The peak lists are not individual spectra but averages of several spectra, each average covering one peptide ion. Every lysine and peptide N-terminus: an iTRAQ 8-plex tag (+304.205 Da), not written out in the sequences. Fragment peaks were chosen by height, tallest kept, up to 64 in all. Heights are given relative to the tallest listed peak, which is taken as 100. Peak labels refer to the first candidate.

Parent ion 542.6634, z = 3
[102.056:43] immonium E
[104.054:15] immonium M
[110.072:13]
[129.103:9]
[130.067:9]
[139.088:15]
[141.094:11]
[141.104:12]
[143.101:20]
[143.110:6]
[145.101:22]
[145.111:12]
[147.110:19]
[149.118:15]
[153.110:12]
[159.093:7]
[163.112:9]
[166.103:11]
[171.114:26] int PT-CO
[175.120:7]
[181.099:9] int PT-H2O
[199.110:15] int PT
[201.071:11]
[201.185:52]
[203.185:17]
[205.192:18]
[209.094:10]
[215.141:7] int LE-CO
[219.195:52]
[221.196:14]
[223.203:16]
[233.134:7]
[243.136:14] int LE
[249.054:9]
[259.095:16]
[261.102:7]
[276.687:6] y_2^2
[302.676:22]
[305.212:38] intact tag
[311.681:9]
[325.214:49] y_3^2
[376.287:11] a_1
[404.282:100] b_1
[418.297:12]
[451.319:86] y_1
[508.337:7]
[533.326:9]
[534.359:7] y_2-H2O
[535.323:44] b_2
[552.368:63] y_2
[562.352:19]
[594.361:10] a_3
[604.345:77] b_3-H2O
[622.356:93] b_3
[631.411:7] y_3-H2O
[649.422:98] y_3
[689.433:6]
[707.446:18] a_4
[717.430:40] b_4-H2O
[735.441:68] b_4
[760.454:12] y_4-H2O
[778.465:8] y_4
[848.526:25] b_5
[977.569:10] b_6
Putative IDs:
1. VMSLLEPTK - confident
Mods: only the fixed ones
Calculated mass: 1624.9683 Da
Explained intensity: 66%
Bonds covered: 8 of 8
Protein: Tryptophan--tRNA ligase (trpS, P00954)
Taxon: Escherichia coli
Order taken from the database: none

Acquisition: Sample organism: Escherichia coli. The technique used to fragment the peptides was HCD.